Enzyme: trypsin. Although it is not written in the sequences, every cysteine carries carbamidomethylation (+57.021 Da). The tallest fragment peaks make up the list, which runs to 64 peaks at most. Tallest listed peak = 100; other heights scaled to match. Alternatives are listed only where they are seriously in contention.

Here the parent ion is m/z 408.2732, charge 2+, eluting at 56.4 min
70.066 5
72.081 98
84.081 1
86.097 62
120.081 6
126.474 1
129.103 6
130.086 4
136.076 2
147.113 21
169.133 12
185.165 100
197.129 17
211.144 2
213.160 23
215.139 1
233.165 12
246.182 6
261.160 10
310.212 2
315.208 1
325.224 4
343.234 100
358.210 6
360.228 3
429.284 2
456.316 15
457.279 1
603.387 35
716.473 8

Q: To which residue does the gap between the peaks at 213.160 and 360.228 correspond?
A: The gap is 147.068, which matches phenylalanine (F), residue mass 147.068.

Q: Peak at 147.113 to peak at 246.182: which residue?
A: The gap is 99.069, which matches valine (V), residue mass 99.068.

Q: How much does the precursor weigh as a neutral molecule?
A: By the relation M = (m/z − 1.00728) × 2, M is 814.532 Da.

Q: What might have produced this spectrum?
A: VLFLPVK
Estimated probability: 0.99
Could also be: nothing close

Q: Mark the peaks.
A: 147.11 y(1)+; 246.18 y(2)+; 343.23 y(3)+; 456.32 y(4)+; 603.39 y(5)+; 716.47 y(6)+; 213.16 b(2)+; 360.23 b(3)+; 129.10 y(1)-H2O+; 130.09 y(1)-NH3+; 325.22 y(3)-H2O+; 185.17 a(2)+; 169.13 int(PV-CO); 197.13 int(PV); 211.14 int(LP); 233.17 int(LF-CO); 261.16 int(LF); 310.21 int(LPV); 358.21 int(FLP); 457.28 int(FLPV); 70.07 imm(P); 72.08 imm(V); 84.08 imm(K-NH3); 86.10 imm(L/I); 120.08 imm(F)

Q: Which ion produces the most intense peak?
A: m/z 343.234 is y(3)+: the last 3 residues (PVK), charge 1+.

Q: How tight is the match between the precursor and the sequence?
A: We calculate m/z 408.2731, so the error is +0.2 ppm.

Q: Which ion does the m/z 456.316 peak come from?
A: The ion y(4)+ accounts for m/z 456.316: the last 4 residues (LPVK), charge 1+.